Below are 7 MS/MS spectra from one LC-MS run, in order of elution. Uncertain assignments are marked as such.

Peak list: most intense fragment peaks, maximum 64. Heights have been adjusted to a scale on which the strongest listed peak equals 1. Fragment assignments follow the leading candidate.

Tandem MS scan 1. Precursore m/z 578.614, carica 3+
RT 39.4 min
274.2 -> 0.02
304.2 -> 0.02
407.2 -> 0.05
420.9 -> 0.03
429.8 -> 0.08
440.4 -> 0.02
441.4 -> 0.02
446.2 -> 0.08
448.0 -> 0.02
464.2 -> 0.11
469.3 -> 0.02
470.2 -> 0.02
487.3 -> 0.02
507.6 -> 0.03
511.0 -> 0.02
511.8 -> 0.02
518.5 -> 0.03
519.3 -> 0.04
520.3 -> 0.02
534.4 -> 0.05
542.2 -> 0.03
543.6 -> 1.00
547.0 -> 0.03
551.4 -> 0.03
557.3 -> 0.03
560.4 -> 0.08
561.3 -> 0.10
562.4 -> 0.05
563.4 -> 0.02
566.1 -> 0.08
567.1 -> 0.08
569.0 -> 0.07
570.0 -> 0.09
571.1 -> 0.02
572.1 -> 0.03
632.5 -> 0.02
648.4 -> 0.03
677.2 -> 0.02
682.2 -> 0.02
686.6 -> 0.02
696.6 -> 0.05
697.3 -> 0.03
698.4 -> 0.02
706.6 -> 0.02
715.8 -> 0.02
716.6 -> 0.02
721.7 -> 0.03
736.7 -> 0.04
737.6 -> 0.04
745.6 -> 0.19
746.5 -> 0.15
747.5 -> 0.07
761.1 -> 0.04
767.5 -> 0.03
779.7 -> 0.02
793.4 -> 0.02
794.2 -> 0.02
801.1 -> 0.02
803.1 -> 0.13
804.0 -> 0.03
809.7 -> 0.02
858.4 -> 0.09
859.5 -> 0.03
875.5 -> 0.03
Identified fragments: {"543.6": "b10++", "745.6": "y13++", "561.3": "y4+", "858.4": "b8+", "697.3": "y12++", "648.4": "y5+", "859.5": "b8+ 13C", "557.3": "b5+"}
Putative peptide: SRPESQ[Deamidated]TADLSEREK, probability 95%
Chemical formula: C69H116N22O30
From protein: Septin (A0A8W8KJB7)

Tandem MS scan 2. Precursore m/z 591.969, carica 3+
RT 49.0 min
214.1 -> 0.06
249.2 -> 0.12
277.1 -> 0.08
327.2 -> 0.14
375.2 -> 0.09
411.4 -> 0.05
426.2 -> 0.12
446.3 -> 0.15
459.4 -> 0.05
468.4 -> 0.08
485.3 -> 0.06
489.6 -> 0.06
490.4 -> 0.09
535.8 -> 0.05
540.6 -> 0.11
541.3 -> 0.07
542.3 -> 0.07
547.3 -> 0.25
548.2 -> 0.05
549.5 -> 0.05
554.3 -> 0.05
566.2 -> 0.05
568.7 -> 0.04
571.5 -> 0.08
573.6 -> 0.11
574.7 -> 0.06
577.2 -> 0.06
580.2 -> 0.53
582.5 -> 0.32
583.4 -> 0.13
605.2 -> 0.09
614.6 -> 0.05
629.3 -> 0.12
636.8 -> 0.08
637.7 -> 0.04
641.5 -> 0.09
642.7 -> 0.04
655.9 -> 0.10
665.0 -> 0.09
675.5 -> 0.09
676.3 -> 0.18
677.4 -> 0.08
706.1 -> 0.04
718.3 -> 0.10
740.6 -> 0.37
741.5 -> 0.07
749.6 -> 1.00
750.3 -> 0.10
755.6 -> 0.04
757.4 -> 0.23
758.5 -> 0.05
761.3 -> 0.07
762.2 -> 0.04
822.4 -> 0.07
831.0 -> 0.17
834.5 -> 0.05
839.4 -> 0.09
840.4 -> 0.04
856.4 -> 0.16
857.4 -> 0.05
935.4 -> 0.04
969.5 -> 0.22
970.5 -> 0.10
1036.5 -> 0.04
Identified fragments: {"749.6": "y13++", "740.6": "y13-H2O++", "547.3": "y5+", "676.3": "y6+", "831.0": "y14++", "446.3": "y4+", "249.2": "a2+", "655.9": "b11-H2O++", "665.0": "b11++", "839.4": "y7+", "605.2": "b10-H2O++", "375.2": "y3+", "277.1": "b2+", "468.4": "b8++", "677.4": "y6+ 13C", "548.2": "y5+ 13C", "834.5": "b7+", "614.6": "b10++", "706.1": "y12++", "935.4": "b8+", "840.4": "y7+ 13C"}
Putative peptide: LYSKPC[Propionamide]ATYETASLR, probability 70%

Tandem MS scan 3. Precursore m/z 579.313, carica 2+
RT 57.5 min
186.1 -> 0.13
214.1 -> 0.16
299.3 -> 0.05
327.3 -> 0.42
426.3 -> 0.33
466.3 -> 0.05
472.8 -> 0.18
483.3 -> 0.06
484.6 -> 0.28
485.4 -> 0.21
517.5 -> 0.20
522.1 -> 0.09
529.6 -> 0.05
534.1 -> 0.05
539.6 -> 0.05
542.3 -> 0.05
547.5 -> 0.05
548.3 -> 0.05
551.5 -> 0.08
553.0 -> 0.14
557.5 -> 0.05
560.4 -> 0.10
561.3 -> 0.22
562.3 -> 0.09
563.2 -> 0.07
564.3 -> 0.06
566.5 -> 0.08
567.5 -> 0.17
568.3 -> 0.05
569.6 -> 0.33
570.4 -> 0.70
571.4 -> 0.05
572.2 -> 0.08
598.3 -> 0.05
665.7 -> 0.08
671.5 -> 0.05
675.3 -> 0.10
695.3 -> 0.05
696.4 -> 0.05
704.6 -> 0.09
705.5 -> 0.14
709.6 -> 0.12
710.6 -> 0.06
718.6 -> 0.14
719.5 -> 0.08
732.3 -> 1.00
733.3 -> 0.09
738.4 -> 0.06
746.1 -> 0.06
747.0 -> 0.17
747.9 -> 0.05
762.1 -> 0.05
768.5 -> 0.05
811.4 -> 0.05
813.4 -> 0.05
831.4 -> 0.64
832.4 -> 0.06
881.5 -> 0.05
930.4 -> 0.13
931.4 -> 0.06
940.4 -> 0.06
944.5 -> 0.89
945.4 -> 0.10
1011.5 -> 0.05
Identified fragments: {"732.3": "y7+", "944.5": "y9+", "570.4": "prec-H2O++", "831.4": "y8+", "327.3": "b3+", "426.3": "b4+", "472.8": "y9++", "214.1": "b2+", "186.1": "a2+", "560.4": "y5+", "675.3": "y6+", "945.4": "y9+ 13C", "733.3": "y7+ 13C", "832.4": "y8+ 13C", "940.4": "b9+", "483.3": "b5+", "466.3": "b5-NH3+", "696.4": "b7-NH3+", "299.3": "a3+", "1011.5": "b10+", "542.3": "y5-H2O+", "695.3": "b7-H2O+", "813.4": "y8-H2O+", "598.3": "b6+"}
Putative peptide: NVLVGDN[Deamidated]NLAK, probability 40%; or NVLVGDN[Deamidated]NIAK, probability 40%; or NVLVGDNN[Deamidated]LAK, probability 20%

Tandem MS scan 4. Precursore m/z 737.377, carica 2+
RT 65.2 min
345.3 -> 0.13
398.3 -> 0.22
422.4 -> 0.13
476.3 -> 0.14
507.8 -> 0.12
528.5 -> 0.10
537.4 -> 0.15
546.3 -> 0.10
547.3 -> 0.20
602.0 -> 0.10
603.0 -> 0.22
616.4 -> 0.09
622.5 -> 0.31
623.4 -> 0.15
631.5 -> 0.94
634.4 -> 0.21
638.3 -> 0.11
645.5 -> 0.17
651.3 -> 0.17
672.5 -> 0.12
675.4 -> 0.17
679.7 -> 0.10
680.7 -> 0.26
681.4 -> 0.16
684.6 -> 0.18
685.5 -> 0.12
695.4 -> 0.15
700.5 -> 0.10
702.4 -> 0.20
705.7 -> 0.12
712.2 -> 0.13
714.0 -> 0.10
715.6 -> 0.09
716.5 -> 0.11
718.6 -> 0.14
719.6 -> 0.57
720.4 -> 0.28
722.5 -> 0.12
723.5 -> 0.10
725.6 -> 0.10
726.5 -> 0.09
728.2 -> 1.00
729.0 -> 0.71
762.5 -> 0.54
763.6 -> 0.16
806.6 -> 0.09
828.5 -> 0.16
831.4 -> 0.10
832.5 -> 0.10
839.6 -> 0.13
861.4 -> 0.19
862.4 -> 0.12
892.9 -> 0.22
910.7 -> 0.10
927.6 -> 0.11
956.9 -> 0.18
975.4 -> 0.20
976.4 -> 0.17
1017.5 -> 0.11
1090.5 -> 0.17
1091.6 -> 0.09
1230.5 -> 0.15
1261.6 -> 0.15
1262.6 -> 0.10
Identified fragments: {"728.2": "prec-H2O++", "631.5": "y12++", "762.5": "y7+", "622.5": "y12-H2O++", "603.0": "y11++", "547.3": "y5+", "975.4": "y9+", "861.4": "y8+", "675.4": "y6+", "1090.5": "y10+", "763.6": "y7+ 13C", "1261.6": "y12+", "695.4": "b7-NH3+", "476.3": "y4+", "345.3": "y3+", "712.2": "b7+", "862.4": "y8+ 13C", "927.6": "b9+", "1262.6": "y12+ 13C", "1091.6": "y10+ 13C"}
Putative peptide: IVGNN[Deamidated]NVSQAMAVR, probability 65%; or IVGNNN[Deamidated]VSQAMAVR, probability 25%; or IVGN[Deamidated]NNVSQAMAVR, probability 5%

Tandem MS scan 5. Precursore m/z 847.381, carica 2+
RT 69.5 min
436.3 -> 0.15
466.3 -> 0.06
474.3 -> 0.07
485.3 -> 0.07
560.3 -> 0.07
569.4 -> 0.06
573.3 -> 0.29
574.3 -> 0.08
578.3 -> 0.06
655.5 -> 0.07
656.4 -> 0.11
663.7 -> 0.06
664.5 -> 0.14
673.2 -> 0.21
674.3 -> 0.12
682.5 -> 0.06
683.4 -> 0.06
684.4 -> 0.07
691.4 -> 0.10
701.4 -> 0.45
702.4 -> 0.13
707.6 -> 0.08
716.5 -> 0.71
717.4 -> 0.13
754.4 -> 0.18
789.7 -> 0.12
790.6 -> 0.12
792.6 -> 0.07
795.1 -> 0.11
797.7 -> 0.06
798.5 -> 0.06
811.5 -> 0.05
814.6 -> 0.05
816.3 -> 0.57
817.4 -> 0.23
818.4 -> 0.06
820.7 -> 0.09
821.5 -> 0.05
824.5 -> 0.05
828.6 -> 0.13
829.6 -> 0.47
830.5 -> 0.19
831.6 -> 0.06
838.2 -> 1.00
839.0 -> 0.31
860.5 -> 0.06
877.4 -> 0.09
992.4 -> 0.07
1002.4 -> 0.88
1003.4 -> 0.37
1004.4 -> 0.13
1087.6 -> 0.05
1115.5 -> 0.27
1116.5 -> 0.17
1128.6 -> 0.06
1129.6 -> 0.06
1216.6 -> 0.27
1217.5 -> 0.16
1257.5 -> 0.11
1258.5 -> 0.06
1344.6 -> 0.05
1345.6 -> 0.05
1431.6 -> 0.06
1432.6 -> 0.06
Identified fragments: {"838.2": "prec-H2O++", "1002.4": "y7+", "716.5": "y11++", "816.3": "y6+", "701.4": "y5+", "1003.4": "y7+ 13C", "573.3": "y4+", "1115.5": "y8+", "1216.6": "y9+", "817.4": "y6+ 13C", "1116.5": "y8+ 13C", "1217.5": "y9+ 13C", "436.3": "y3+", "702.4": "y5+ 13C", "1257.5": "b10+", "691.4": "b6+", "877.4": "b7+", "574.3": "y4+ 13C", "684.4": "y5-NH3+", "560.3": "b5-H2O+", "992.4": "b8+", "860.5": "b7-NH3+", "1431.6": "y11+", "798.5": "y6-H2O+", "578.3": "b5+", "1258.5": "b10+ 13C", "1432.6": "y11+ 13C", "1344.6": "y10+", "1345.6": "y10+ 13C"}
Putative peptide: NFSQTLWDQHC[Carbamidomethyl]TR with an M+1 precursor, probability 99%
Chemical formula: C72H105N23O23S

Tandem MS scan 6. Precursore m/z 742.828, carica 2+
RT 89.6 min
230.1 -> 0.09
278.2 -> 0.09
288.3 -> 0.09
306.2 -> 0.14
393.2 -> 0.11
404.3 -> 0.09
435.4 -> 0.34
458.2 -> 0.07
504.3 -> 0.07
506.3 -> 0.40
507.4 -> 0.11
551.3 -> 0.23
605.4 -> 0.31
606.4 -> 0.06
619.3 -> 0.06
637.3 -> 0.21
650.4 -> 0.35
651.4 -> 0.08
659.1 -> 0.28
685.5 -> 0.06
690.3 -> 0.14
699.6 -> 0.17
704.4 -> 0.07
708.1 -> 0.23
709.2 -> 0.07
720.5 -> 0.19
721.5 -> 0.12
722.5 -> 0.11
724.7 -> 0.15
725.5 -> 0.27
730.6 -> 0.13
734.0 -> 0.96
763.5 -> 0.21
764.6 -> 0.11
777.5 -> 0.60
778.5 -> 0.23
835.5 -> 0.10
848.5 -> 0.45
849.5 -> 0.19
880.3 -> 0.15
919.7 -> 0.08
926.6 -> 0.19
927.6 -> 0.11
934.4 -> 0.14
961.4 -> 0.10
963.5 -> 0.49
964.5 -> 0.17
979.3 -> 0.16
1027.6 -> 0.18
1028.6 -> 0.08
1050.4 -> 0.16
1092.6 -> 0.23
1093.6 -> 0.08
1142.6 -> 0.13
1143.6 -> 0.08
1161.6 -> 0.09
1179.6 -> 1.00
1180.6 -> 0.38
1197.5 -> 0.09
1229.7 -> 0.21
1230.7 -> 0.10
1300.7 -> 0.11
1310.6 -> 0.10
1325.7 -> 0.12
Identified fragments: {"1179.6": "y11+", "734.0": "prec-H2O++", "777.5": "y7+", "963.5": "y9+", "848.5": "y8+", "506.3": "y4+", "1180.6": "y11+ 13C", "435.4": "y3+", "605.4": "y5+", "778.5": "y7+ 13C", "1092.6": "y10+", "637.3": "b5+", "849.5": "y8+ 13C", "720.5": "y6+", "964.5": "y9+ 13C", "1050.4": "b10+", "979.3": "b9+", "880.3": "b8+", "690.3": "b6-H2O+", "306.2": "b2+", "393.2": "b3+", "507.4": "y4+ 13C", "1310.6": "y12+ or b12+", "961.4": "b9-H2O+", "1161.6": "y11-H2O+", "278.2": "a2+", "1197.5": "b11+", "288.3": "y2+", "1093.6": "y10+ 13C", "504.3": "b4-H2O+", "606.4": "y5+ 13C", "619.3": "b5-H2O+"}
Putative peptide: C[Propionamide]MSEDAGDVAFLR, probability 75%

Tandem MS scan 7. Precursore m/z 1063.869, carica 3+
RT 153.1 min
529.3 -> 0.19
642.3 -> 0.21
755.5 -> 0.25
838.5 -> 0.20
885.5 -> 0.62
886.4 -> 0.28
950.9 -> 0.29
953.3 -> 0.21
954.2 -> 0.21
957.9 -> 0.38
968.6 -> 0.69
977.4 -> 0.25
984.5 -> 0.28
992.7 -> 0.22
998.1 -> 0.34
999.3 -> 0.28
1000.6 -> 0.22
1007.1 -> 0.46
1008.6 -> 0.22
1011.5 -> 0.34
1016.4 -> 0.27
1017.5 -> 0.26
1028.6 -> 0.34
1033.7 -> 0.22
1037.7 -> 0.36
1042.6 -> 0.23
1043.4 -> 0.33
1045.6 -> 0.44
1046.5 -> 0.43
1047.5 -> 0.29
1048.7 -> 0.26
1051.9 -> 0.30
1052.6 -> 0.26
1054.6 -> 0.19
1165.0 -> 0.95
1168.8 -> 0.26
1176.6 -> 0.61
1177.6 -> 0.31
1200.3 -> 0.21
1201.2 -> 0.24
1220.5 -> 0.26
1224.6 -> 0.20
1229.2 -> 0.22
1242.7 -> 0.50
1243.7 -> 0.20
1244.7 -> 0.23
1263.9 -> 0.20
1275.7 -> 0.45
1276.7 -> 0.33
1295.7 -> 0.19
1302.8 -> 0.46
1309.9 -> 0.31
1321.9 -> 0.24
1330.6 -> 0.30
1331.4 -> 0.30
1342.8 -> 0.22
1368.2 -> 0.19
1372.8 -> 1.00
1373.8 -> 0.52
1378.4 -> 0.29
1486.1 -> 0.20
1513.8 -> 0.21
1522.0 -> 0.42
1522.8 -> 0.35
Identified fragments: {"1176.6": "y10+", "1275.7": "y11+", "957.9": "b18++", "1276.7": "y11+ 13C", "1177.6": "y10+ 13C", "1330.6": "b12+", "1331.4": "y24++", "1051.9": "y19++", "1016.4": "b9+", "529.3": "b5+"}
Putative peptide: GRDSIPNIYAKN[Deamidated]VVSEGLVEQEQLDGMVK, probability 40%; or GRDSIPN[Deamidated]IYAKNVVSEGLVEQEQLDGMVK, probability 25%; or GRDSIPNIYAKNVVSEGLVEQEQLDGMVK with an M+1 precursor, probability 20%

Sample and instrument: The biological material was derived from Magallana gigas. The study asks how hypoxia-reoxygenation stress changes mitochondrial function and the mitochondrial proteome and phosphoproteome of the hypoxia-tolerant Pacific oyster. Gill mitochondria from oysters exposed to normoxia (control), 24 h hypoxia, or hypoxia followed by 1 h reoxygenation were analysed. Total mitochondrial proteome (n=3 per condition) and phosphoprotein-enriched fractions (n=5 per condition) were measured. Recorded for this sample: material: gill mitochondria; extract: phosphoprotein-enriched mitochondrial proteins. Enzyme used for proteolysis: trypsin. Acquired with CID fragmentation. Fragment masses are of low resolution, good to about 0.5 m/z.